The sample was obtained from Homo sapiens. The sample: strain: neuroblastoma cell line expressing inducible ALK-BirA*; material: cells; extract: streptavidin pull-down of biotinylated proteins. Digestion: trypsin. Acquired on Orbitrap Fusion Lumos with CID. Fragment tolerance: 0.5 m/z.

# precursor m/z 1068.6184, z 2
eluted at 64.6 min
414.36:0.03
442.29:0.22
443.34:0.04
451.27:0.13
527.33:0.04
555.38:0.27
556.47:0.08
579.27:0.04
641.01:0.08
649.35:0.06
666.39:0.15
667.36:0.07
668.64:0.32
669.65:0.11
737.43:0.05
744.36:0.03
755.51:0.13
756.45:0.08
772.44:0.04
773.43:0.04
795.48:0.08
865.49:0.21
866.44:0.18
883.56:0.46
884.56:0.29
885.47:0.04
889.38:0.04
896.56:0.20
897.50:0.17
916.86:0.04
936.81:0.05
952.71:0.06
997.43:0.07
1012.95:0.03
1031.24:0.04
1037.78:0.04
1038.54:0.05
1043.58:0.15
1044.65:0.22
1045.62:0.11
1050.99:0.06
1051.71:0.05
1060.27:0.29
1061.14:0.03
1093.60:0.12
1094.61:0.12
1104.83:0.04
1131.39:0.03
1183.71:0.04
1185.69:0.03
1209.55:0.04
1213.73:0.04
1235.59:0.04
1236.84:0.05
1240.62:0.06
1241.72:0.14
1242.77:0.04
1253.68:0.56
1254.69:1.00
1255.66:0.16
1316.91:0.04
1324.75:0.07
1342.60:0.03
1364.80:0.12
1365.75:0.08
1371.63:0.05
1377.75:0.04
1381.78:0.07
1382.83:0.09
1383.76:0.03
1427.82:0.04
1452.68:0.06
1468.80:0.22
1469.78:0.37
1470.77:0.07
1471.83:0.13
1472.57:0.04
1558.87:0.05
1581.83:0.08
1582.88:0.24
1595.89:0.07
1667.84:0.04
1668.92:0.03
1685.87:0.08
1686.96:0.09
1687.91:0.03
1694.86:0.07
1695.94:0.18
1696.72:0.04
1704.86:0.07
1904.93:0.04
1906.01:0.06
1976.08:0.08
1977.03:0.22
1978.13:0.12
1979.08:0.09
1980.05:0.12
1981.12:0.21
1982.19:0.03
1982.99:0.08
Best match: [TMTpro]-HLLSQPLFTESQK[TMTpro]
Match confidence: 0.99
Modified residues: a TMTpro tag on the N-terminus and a TMTpro tag on K13
Formula: C85[13C]14H160N20[15N]4O27
Matched intensity: 43%
Bond coverage: 10 of 12
Measured neutral mass: 2135.222 Da
Peak annotations: 451.27 is y1 | 666.39 is y3 | 795.48 is y4 | 896.56 is y5 | 1043.58 is y6 | 1253.68 is y8 | 1381.78 is y9 | 1468.80 is y10 | 1581.83 is y11 | 442.29 is b1 | 555.38 is b2 | 668.64 is b3 | 755.51 is b4 | 883.56 is b5 | 1093.60 is b7 | 1240.62 is b8 | 1685.87 is b12 | 649.35 is y3-17 | 1364.80 is y9-17 | 737.43 is b4-18 | 865.49 is b5-18 | 1324.75 is b9-17 | 1667.84 is b12-18 | 414.36 is a1 | 527.33 is a2 | 952.71 is a6 | 443.34 is b1 13C | 556.47 is b2 13C | 667.36 is y3 13C | 669.65 is b3 13C | 756.45 is b4 13C | 884.56 is b5 13C | 1365.75 is y9-17 13C | 1686.96 is b12 13C